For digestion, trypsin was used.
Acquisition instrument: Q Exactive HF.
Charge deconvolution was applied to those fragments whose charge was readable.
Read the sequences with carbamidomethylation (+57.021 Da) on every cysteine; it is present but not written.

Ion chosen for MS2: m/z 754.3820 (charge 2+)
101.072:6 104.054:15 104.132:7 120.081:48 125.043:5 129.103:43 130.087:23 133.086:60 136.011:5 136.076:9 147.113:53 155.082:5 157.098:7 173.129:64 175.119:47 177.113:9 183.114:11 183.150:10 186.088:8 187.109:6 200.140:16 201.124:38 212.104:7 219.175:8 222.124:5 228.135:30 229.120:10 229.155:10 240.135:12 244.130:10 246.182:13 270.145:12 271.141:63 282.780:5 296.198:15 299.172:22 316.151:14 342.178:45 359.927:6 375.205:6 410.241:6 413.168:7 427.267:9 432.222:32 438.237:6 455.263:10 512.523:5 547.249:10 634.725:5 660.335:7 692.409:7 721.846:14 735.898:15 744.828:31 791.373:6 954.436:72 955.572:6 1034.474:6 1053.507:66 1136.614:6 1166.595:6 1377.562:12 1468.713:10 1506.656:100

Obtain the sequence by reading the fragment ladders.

The precursor ion (m/z 754.3820, charge 2+) has a neutral mass of 1506.749 Da.

y series, read from the C-terminus, starting from water plus a proton (19.018):
y1 175.119: +156.101 = R
y? 432.222: +257.103 = a gap that could be A + W, or C(+57.02) + P, or E + Q
y? 547.249: +115.027 = D
y? 660.335: +113.086 = L/I
y? 791.373: +131.038 = M
y? 954.436: +163.063 = Y
y? 1053.507: +99.071 = V
y? 1166.595: +113.088 = L/I
Remaining mass between the last y ion and MH+: 341.16 = an unresolved gap

Here is the b series, read from the N-terminus and starting from a proton (1.007):
b? 157.098: +156.091 = a gap that could be R, or G + V
b? 271.141: +114.043 = N
b? 342.178: +71.037 = A
b? 455.263: +113.085 = L/I

Combined: [156.091]NALVYMLD[257.103]R. These steps give only the mass of each gap. Any L could be I.

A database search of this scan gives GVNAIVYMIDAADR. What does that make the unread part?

The gap of 156.091 is GV, calculated 156.090.
The gap of 257.103 is AAD, calculated 257.101.
The peptide's calculated mass is 1506.750 Da.

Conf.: secure, 99%
Identified fragments: 104.054 Imm-M | 129.103 a2 | 136.076 Imm-Y | 157.098 b2 | 175.119 y1 | 271.141 b3 | 299.172 internal NAI | 342.178 b4 | 427.267 a5 | 432.222 y4 | 438.237 b5-NH3 | 455.263 b5 | 547.249 y5 | 660.335 y6 | 791.373 y7 | 954.436 y8 | 1053.507 y9 | 1166.595 y10